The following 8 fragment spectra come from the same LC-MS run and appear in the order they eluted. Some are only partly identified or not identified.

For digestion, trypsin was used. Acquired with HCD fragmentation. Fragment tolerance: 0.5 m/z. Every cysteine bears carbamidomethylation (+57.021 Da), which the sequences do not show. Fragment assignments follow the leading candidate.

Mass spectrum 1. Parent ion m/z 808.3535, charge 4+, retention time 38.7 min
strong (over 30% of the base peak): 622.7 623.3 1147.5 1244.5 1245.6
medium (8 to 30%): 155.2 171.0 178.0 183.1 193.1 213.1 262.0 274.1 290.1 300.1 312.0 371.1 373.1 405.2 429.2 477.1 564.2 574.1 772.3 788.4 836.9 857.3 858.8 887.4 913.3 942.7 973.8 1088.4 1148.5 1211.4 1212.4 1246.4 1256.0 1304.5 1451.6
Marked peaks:
  274.1 b2
  373.1 y3-NH3
  477.1 y4
  564.2 y5
  858.8 y15^2+
  913.3 y8
  942.7 y25^3+
  973.8 y17^2+
  1211.4 y21^2+
  1304.5 y12
  1451.6 y13
Sequence: ICEPGYSPSYKDDKHFGCSSYSVSSNEK at M+2 (fairly confident)
Measured neutral mass: 3229.385 Da (M+2 peak)

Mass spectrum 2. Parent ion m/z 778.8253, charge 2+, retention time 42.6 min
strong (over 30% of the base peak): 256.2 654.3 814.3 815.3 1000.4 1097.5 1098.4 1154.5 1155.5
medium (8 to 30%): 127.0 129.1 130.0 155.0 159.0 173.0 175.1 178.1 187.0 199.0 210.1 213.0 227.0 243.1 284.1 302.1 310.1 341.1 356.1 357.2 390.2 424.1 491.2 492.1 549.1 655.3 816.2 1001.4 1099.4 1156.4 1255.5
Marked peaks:
  155.0 b2-H2O
  159.0 Imm-W
  173.0 b2
  175.1 y1
  284.1 b3-H2O
  302.1 b3
  390.2 y3
  491.2 y4
  549.1 y8^2+
  654.3 y5
  655.3 y5 13C
  814.3 y6
  815.3 y6 13C
  1000.4 y7
  1001.4 y7 13C
  1097.5 y8
  1098.4 y8 13C
  1154.5 y9
  1155.5 y9 13C
  1255.5 y10
Sequence: DGETGPWCYTTNR (confident)
Mass error: -0.1 ppm; Measured neutral mass: 1555.636 Da; Peptide ends: one end was not made by the enzyme

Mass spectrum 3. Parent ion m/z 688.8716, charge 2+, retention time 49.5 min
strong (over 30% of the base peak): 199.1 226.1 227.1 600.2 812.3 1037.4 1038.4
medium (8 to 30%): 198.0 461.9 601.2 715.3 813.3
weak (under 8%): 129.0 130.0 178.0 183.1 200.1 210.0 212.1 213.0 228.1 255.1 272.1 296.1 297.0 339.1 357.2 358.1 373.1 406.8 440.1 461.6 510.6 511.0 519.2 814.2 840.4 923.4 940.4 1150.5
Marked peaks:
  199.1 a2
  255.1 y2-NH3
  272.1 y2
  406.8 y7^2+
  440.1 y4
  461.9 y8-H2O^2+
  519.2 y9^2+
  600.2 y5
  601.2 y5 13C
  715.3 y6
  812.3 y7
  813.3 y7 13C
  923.4 y8-NH3
  940.4 y8
  1037.4 y9
  1038.4 y9 13C
  1150.5 y10
Sequence: LLLPQPDCPAPR (confident)
Mass error: +0.3 ppm; Measured neutral mass: 1375.729 Da; Peptide ends: one end was not made by the enzyme

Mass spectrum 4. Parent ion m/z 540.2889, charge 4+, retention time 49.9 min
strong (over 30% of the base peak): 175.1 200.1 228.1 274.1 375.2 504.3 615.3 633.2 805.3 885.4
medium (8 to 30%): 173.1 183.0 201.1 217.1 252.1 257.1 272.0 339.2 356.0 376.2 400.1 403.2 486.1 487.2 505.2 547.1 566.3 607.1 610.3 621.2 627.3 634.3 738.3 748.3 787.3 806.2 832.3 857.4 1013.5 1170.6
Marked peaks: no ion series assigned
Sequence: unassigned
Measured neutral mass: 2157.126 Da

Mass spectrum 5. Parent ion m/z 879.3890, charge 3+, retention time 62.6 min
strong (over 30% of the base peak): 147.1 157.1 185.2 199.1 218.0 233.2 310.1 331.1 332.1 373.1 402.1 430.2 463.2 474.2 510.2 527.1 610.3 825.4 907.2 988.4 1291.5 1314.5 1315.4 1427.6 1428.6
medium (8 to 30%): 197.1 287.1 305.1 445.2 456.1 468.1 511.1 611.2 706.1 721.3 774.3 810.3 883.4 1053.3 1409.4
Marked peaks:
  147.1 y1
  218.0 b2
  331.1 b3
  373.1 y3
  430.2 b4
  456.1 y4-H2O
  474.2 y4
  721.3 b7-H2O
  810.3 b8
  907.2 y8
  1053.3 b10
  1291.5 y12
Sequence: CGLVPVLAENYEN[Ammonia-loss]EGTGCTDTPEK (doubtful) or CGLVPVLAEN[Ammonia-loss]YENEGTGCTDTPEK (doubtful)
Too few site-determining ions to place the modification firmly.
Measured neutral mass: 2635.145 Da

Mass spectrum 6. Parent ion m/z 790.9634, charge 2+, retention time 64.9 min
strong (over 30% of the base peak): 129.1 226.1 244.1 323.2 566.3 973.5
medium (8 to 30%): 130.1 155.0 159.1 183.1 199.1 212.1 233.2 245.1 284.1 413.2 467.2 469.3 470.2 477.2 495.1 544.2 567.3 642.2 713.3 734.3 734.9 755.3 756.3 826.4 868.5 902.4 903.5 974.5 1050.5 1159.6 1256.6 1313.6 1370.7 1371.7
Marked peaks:
  129.1 y1-H2O
  183.1 a2
  226.1 y2-H2O
  244.1 y2
  469.3 y4
  566.3 y5
  567.3 y5 13C
  713.3 y6
  734.3 y14^2+
  755.3 b8
  756.3 b8 13C
  826.4 y7
  868.5 b9
  973.5 y8
  974.5 y8 13C
  1159.6 y10
  1256.6 y11
  1313.6 y12
  1370.7 y13
  1371.7 y13 13C
Sequence: LPGGPSVFIFPPKPK (confident)
Mass error: -0.2 ppm; Measured neutral mass: 1579.912 Da; Peptide ends: one end was not made by the enzyme

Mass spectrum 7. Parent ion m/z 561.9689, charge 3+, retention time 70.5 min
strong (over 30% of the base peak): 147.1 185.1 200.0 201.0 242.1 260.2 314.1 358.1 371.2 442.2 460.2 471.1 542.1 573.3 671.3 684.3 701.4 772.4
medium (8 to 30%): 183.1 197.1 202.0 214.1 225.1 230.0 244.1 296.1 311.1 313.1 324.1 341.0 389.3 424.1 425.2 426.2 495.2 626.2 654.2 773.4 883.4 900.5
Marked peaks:
  147.1 y1
  230.0 b2
  242.1 y2-H2O
  260.2 y2
  341.0 b3-NH3
  358.1 b3
  389.3 y3
  460.2 y4
  471.1 b4
  542.1 b5
  573.3 y5
  654.2 b6-NH3
  671.3 b6
  701.4 y6
  772.4 y7
  773.4 y7 13C
  883.4 y8-NH3
  900.5 y8
Sequence: NDQIAELQAQIAELK (confident)
Mass error: +0.6 ppm; Measured neutral mass: 1682.885 Da; Peptide ends: one end was not made by the enzyme

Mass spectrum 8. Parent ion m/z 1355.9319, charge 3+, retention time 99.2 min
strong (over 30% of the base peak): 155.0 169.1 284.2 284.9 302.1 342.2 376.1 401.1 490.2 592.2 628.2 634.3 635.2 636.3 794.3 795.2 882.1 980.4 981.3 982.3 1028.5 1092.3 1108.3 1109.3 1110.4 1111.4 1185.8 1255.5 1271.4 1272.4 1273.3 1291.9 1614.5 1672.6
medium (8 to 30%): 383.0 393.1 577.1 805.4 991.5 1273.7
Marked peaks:
  155.0 b2-H2O
  302.1 b3
  376.1 y3
  383.0 b4-H2O
  401.1 b4
  490.2 y4
  577.1 y5
  634.3 y6
  794.3 y7
  980.4 y8
  1108.3 y9
  1271.4 y10
  1273.7 y21^2+
Sequence: ATEVPVSWESFNNGDCFILDLGNDIYQWCGSNSNR at M+1 (leaning) or ATEVPVSWESFNN[Deamidated]GDCFILDLGNDIYQWCGSNSNR (doubtful)
Measured neutral mass: 4064.774 Da (M+1 peak)